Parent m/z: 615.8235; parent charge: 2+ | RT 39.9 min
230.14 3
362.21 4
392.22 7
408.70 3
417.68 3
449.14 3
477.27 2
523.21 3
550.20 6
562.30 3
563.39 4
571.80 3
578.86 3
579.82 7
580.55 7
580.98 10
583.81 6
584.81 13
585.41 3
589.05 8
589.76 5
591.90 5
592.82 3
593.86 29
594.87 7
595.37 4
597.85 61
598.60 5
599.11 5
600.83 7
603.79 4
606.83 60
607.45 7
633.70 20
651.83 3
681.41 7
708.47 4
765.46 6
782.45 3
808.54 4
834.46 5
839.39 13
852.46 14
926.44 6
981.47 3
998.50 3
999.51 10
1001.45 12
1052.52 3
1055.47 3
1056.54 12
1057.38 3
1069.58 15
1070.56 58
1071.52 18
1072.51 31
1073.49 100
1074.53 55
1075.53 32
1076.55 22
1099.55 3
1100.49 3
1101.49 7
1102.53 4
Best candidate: (tmtpro)-SGTGTGSFGR
Certainty: very strong, 99%
Modifications: a TMTpro tag on the N-terminus | Precursor mass error: -0.0 ppm | Intensity explained: 20% | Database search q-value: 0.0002 | Observed mass: 1229.632 Da | Residues the ladder does not order: G4-T5
Peaks accounted for:
230.14 3 ?
362.21 4 y3-NH3
392.22 7 b1
408.70 3 ?
417.68 3 ?
449.14 3 ?
477.27 2 ?
523.21 3 y5
550.20 6 ?
562.30 3 ?
563.39 4 ?
571.80 3 ?
578.86 3 ?
579.82 7 ?
580.55 7 ?
580.98 10 ?
583.81 6 ?
584.81 13 ?
585.41 3 ?
589.05 8 ?
589.76 5 ?
591.90 5 ?
592.82 3 ?
593.86 29 ?
594.87 7 ?
595.37 4 ?
597.85 61 ?
598.60 5 ?
599.11 5 ?
600.83 7 ?
603.79 4 ?
606.83 60 p-H2O^2
607.45 7 ?
633.70 20 ?
651.83 3 ?
681.41 7 y7
708.47 4 b5
765.46 6 b6
782.45 3 y8
808.54 4 ?
834.46 5 b7-H2O
839.39 13 y9
852.46 14 b7
926.44 6 ?
981.47 3 b8-H2O
998.50 3 ?
999.51 10 b8
1001.45 12 ?
1052.52 3 ?
1055.47 3 ?
1056.54 12 b9
1057.38 3 b9 13C
1069.58 15 ?
1070.56 58 ?
1071.52 18 ?
1072.51 31 ?
1073.49 100 ?
1074.53 55 ?
1075.53 32 ?
1076.55 22 ?
1099.55 3 ?
1100.49 3 ?
1101.49 7 ?
1102.53 4 ?

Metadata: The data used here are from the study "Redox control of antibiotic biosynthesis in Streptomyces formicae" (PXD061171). Biological source: Streptomyces formicae. Conditions of this sample: material: whole-cell biomass; medium: SFM agar; time: 5 days growth. Enzymatic digestion was performed using trypsin. Instrument = Orbitrap Eclipse; fragmentation = CID. Low-resolution MS/MS; allow 0.5 m/z on fragment masses.